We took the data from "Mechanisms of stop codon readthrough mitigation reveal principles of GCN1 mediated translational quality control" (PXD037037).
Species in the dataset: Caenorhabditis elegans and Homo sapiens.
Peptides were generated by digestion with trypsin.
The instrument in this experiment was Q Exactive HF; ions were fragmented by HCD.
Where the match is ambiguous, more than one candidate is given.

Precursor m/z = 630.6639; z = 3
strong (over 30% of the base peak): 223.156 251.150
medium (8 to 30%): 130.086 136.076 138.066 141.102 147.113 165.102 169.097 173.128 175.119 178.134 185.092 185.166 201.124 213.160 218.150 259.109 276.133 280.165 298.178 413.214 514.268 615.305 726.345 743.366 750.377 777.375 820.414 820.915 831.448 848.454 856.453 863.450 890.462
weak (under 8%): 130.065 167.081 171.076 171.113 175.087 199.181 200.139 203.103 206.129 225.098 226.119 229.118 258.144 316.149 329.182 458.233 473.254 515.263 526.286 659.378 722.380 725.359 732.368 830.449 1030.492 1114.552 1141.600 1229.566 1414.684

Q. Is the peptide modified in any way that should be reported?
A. Modifications to report: none.

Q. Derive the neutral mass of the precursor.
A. Subtract 1.00728 from the m/z and multiply the result by 3: 1888.970 Da.

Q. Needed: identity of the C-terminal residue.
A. K, lysine.

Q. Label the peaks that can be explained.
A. 130.09: y1-NH3, 147.11: y1, 167.08: int PS-H2O, 185.09: int PS, 200.14: y2-H2O, 201.12: y2-NH3, 218.15: y2, 223.16: a2, 225.10: int SH, 229.12: int LD, 251.15: b2, 280.17: int LPS-H2O, 298.18: int LPS, 316.15: int LDS, 329.18: y3-H2O, 458.23: y4-NH3, 514.27: y9++, 526.29: int PSLLD, 777.38: y7, 820.41: y15++, 820.92: y15++ M+1, 863.45: b8, 890.46: y8, 1114.55: y10, 1229.57: y11

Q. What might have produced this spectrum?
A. {"HLPSLLDSHISTNQEAK": "firm"}